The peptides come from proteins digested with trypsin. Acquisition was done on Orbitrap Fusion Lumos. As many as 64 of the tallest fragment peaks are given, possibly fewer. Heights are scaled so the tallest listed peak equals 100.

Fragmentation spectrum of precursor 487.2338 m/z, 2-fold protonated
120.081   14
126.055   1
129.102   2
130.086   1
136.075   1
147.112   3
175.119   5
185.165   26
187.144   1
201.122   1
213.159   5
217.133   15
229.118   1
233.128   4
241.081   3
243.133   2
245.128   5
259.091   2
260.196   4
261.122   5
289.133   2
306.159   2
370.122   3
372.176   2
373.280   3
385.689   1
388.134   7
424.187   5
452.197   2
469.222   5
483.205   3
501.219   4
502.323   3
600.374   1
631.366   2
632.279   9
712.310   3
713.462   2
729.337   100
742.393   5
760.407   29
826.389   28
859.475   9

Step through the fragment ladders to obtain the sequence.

Neutral precursor mass: 972.453 Da, from m/z 487.2338 at charge 2+.

Reading from the C-terminal end, the y series starts at water plus a proton (19.018):
y1 175.119: +156.101 = R
y2 306.159: +131.040 = M
y3 469.222: +163.063 = Y
y4 632.279: +163.057 = Y
y5 729.337: +97.058 = P
y6 826.389: +97.052 = P
Remaining mass between the last y ion and MH+: 147.07 = F

It matches FPPYYMR, which is 972.453 Da by calculation.

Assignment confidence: very high
Ions assigned:
m/z 120.08: F immonium
m/z 136.08: Y immonium
m/z 175.12: y(1)
m/z 217.13: a(2)
m/z 233.13: PY-CO internal
m/z 245.13: b(2)
m/z 261.12: PY internal
m/z 289.13: y(2)-NH3
m/z 306.16: y(2)
m/z 424.19: PYY internal
m/z 452.20: y(3)-NH3
m/z 469.22: y(3)
m/z 632.28: y(4)
m/z 712.31: y(5)-NH3
m/z 729.34: y(5)
m/z 826.39: y(6)